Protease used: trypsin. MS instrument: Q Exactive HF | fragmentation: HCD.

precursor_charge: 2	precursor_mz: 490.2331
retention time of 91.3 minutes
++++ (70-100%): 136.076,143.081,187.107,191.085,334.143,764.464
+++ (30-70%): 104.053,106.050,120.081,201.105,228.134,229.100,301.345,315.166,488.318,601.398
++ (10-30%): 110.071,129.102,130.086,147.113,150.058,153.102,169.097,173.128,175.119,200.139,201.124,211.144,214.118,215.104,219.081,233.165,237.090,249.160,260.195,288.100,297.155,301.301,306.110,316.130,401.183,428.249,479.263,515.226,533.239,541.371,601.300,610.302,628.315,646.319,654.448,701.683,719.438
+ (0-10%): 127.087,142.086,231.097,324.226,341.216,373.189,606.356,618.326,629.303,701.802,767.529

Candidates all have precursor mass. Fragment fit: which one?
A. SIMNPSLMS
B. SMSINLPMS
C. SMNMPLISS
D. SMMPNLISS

Candidate B, SMSINLPMS. Ion types: b and y; matched: 3 for A, 7 for B, 2 for C and 2 for D.

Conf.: confident
Annotated peaks: y3 334.14, a2 191.09, imm. M 104.05, int SIN 315.17, y1 106.05, b2 219.08, b6 646.32, y3-18 316.13, y2 237.09, b5 533.24, b3-18 288.10, b5-18 515.23, b6-18 628.32, int SIN-18 297.16, b3 306.11, b4-18 401.18, int SINL 428.25, int INL 341.22, b6-17 629.30, a6 618.33